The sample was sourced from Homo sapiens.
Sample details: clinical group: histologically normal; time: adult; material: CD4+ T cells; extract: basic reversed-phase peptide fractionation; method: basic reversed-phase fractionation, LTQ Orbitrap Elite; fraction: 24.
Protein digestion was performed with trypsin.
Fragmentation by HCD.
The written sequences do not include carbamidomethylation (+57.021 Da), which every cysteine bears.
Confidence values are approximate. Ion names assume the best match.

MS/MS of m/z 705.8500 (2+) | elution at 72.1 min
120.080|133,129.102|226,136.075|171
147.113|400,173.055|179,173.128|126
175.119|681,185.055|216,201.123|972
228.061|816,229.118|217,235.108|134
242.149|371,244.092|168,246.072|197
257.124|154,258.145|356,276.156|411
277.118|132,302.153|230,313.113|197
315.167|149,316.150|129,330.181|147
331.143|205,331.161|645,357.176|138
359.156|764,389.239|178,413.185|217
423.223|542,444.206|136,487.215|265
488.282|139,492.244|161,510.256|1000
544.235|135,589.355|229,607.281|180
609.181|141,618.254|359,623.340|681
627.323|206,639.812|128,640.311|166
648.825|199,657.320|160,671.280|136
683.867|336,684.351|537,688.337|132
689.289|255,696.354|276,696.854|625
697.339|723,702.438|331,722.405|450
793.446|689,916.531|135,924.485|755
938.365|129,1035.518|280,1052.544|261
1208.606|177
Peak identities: 147.113 y(1), 276.156 y(2), 423.223 y(3), 510.256 y(4), 623.340 y(5), 722.405 y(6), 793.446 y(7), 924.485 y(8), 1052.544 y(9), 246.072 b(2), 359.156 b(3), 487.215 b(4), 618.254 b(5), 689.289 b(6), 129.102 y(1)-H2O, 258.145 y(2)-H2O, 492.244 y(4)-H2O, 1035.518 y(9)-NH3, 228.061 b(2)-H2O, 671.280 b(6)-H2O, 331.161 a(3), 697.339 p-NH3²⁺, 173.128 internal-LS-CO, 201.123 internal-LS, 229.118 internal-DL, 235.108 internal-SF, 242.149 internal-LQ, 277.118 internal-FE, 302.153 internal-MAV, 331.143 internal-QMA, 357.176 internal-DLQ, 120.080 imm. F
Proposed sequence: (+43.01)-SDLQMAVLSFEK (99%)
Chemical formula: C61H99N15O21S
Theoretical neutral mass: 1409.6861 Da
Protein: Ubiquitin-like modifier-activating enzyme 6 (UBA6, A0AVT1)
Location: 840-851
Neutral mass: 1409.685 Da
Order not shown by the fragments: S1-D2